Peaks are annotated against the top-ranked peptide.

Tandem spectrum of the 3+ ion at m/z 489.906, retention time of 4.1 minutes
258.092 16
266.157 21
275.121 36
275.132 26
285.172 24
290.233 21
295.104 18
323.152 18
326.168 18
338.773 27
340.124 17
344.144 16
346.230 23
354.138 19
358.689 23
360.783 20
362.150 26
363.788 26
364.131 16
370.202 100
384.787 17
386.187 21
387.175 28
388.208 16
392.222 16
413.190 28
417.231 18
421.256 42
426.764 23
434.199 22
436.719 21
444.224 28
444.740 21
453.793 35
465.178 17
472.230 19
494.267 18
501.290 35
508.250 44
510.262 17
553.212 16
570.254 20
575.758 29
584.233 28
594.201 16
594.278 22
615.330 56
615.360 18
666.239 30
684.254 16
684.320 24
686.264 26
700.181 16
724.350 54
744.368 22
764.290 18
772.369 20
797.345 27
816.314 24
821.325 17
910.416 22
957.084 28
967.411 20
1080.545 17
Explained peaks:
m/z 266.157: y2-H2O
m/z 275.121: b2
m/z 340.124: internal-DHS
m/z 354.138: internal-TDH
m/z 370.202: b3-H2O
m/z 388.208: b3
m/z 501.290: b4
m/z 508.250: y4
m/z 615.330: b6
m/z 724.350: y6
m/z 744.368: b7
m/z 910.416: y8
m/z 967.411: y9
Rank 1: HHLLGGETDHSHK
Chance of being right: 99%
Other contenders: n/a
Theoretical neutral mass: 1466.7015 Da | Share of listed intensity explained: 29% | Protein match: Antihemorrhagic factor cHLP-B-like (fetub, A0A8C9YDK9)

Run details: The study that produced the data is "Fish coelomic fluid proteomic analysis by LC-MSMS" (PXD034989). enzyme=trypsin. Spectrometer: timsTOF Pro.